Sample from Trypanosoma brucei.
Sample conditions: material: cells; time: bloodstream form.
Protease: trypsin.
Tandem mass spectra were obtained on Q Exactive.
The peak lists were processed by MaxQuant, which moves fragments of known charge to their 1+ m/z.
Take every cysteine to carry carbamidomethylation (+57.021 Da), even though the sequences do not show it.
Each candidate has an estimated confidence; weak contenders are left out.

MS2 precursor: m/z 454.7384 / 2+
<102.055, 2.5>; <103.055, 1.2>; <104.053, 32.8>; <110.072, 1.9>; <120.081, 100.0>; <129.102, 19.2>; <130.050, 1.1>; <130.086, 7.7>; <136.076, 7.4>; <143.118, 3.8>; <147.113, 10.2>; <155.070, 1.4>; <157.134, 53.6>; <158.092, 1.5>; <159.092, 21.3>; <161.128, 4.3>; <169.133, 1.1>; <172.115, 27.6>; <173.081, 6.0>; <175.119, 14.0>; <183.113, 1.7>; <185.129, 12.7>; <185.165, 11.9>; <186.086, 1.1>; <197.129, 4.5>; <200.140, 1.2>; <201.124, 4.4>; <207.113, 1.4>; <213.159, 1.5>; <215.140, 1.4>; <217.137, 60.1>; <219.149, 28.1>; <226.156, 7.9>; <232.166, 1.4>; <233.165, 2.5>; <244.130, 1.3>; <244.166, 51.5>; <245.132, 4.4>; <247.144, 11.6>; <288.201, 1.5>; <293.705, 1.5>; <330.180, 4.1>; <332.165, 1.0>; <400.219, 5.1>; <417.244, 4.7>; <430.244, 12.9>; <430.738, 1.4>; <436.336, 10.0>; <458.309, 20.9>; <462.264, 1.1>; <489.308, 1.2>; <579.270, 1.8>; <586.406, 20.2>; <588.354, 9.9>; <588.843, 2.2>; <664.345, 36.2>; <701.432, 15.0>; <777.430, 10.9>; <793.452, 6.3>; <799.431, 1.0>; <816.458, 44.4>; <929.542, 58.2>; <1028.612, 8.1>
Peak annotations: 147.113 y1 +K, 244.166 y2 +P, 430.244 y3 +W, 664.345 y5 +SF, 777.430 y6 +L, 245.132 b2 +ML, 332.165 b3 +S, 129.102 y1-H2O, 130.086 y1-NH3, 226.156 y2-H2O, 217.137 a2, 183.113 internal-LS-H2O, 201.124 internal-LS, 104.053 Imm-M, 120.081 Imm-F, 159.092 Imm-W
Sequences that fit:
- MLSFWPK (high)
Mods: none | Theoretical neutral mass: 907.4626 Da | Mass error: -0.4 ppm | Share of listed intensity explained: 47% | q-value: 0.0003 | Protein: FUN14 family (Tb06.4F7.90, Q586B6) | Protein positions: 36-42 | Order not shown by the fragments: none